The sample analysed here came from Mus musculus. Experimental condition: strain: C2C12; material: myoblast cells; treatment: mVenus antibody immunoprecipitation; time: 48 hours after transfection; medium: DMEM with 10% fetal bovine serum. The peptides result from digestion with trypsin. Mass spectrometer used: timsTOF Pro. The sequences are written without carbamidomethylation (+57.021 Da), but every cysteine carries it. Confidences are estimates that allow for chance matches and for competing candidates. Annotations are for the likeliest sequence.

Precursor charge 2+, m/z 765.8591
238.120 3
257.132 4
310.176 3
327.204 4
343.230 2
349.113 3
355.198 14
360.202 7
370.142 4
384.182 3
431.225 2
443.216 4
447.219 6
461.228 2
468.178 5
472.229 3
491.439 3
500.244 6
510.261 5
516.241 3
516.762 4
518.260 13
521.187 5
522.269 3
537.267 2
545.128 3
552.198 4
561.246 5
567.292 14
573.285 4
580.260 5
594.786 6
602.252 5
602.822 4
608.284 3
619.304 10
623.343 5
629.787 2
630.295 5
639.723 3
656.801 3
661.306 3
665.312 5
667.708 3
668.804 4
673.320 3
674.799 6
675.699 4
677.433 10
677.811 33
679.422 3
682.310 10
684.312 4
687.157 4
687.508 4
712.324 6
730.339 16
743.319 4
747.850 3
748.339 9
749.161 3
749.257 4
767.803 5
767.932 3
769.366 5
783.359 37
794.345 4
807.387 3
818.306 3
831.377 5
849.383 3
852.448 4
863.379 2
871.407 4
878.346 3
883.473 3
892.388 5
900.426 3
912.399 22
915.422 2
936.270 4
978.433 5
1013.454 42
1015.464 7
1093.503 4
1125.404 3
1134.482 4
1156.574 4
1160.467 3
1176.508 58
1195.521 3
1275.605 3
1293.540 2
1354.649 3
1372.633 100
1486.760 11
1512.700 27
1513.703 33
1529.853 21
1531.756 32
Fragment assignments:
510.26 → y4
567.29 → y5 +G
682.31 → y6 +D
783.36 → y7 +T
912.40 → y8 +E
1013.45 → y9 +T
1176.51 → y10 +Y
1275.61 → y11 +V
1372.63 → y12 +P
730.34 → y13 2+ +S
355.20 → b4
518.26 → b5 +Y
619.30 → b6 +T
748.34 → b7 +E
849.38 → b8 +T
580.26 → y10-NH3 2+
629.79 → y11-NH3 2+
1354.65 → y12-H2O
677.81 → y12-H2O 2+
238.12 → b3-H2O
500.24 → b5-H2O
831.38 → b8-H2O
447.22 → int(SPVY)
ID: ASPVYTETDGTFSR (prob. 99%)
Modifications: none | Matched intensity: 51% | Backbone bonds with an ion: 10 of 13 | Protein match: LIM domain only 7 (Lmo7, A0AAQ4VMV9) | Protein's organism: Mus musculus | Termini: one end was not made by the enzyme